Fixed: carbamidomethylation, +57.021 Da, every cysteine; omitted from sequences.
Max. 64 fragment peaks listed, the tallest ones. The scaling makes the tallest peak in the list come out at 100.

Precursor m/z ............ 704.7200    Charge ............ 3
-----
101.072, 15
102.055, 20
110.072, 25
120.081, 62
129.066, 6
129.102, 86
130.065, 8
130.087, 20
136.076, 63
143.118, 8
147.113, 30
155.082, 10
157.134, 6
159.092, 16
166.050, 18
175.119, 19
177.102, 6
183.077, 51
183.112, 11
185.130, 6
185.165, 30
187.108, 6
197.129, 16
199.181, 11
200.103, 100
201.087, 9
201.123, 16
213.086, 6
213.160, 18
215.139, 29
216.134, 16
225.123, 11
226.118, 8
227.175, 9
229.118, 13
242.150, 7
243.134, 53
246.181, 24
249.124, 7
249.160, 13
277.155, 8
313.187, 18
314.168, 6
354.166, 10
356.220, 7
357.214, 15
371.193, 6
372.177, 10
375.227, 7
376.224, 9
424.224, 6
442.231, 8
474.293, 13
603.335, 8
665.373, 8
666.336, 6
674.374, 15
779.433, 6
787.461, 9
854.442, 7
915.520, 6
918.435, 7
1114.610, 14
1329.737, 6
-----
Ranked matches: {"AQLELEVSKAQQLAEVEVK": "almost certain, 99%"}
Modified residues: none | Elemental formula: C92H158N24O32 | Monoisotopic mass: 2111.1474 Da | Precursor error: -4.4 ppm | Explained intensity: 47% | Cleavages seen: 14 of 18 | Protein: Major vault protein (MVP, Q14764) | Measured neutral mass: 2111.138 Da | Order not shown by the fragments: A1-Q2, E6-V7, S8-K9, A10-Q11
Fragment annotation:
  101.07 imm. Q
  102.06 imm. E
  129.10 y1-H2O
  130.09 y1-NH3
  147.11 y1
  183.08 b2-NH3
  200.10 b2
  246.18 y2
  313.19 b3
  354.17 ELE-H2O internal
  356.22 LEL internal
  357.21 y3-H2O
  371.19 QLE internal
  372.18 ELE internal
  375.23 y3
  424.22 b4-H2O
  442.23 b4
  474.29 y4
  603.34 y5
  665.37 y12++
  674.37 y6
  779.43 y14++
  787.46 y7
  915.52 y8
  1114.61 y10
  1329.74 y12

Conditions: Organism of origin: Homo sapiens. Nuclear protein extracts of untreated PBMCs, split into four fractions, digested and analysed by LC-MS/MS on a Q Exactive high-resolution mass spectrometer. Conditions of this sample: material: peripheral blood mononuclear cells; treatment: untreated control; extract: nuclear proteins; method: Q Exactive LC-MS/MS. Proteins were cut into peptides with trypsin. Which fragmentation method? HCD.